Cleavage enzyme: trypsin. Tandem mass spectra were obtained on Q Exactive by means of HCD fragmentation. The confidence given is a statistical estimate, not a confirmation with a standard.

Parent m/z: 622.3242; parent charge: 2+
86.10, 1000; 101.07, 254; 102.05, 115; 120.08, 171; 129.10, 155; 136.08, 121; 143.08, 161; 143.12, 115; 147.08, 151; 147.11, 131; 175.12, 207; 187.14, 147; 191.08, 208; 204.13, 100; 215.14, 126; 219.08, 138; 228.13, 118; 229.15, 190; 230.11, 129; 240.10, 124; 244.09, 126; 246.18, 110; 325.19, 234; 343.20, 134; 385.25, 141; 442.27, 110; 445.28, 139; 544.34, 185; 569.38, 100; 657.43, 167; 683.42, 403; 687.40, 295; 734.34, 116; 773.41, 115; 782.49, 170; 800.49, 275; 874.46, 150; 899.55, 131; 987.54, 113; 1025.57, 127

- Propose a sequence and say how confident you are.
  {"SMDQVNALRPL": "firm, 99%"}

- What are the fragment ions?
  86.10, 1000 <imm(L/I)>; 101.07, 254 <imm(Q)>; 102.05, 115 <?>; 120.08, 171 <?>; 129.10, 155 <?>; 136.08, 121 <?>; 143.08, 161 <?>; 143.12, 115 <?>; 147.08, 151 <?>; 147.11, 131 <?>; 175.12, 207 <?>; 187.14, 147 <?>; 191.08, 208 <a2>; 204.13, 100 <?>; 215.14, 126 <?>; 219.08, 138 <b2>; 228.13, 118 <?>; 229.15, 190 <y2>; 230.11, 129 <?>; 240.10, 124 <?>; 244.09, 126 <?>; 246.18, 110 <?>; 325.19, 234 <?>; 343.20, 134 <?>; 385.25, 141 <y3>; 442.27, 110 <?>; 445.28, 139 <?>; 544.34, 185 <?>; 569.38, 100 <y5>; 657.43, 167 <?>; 683.42, 403 <y6>; 687.40, 295 <?>; 734.34, 116 <?>; 773.41, 115 <?>; 782.49, 170 <y7>; 800.49, 275 <?>; 874.46, 150 <?>; 899.55, 131 <?>; 987.54, 113 <?>; 1025.57, 127 <y9>

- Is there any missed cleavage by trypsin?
  No missed cleavages.

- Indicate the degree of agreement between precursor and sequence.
  Error in ppm: -4.2 (calculated m/z 622.3268).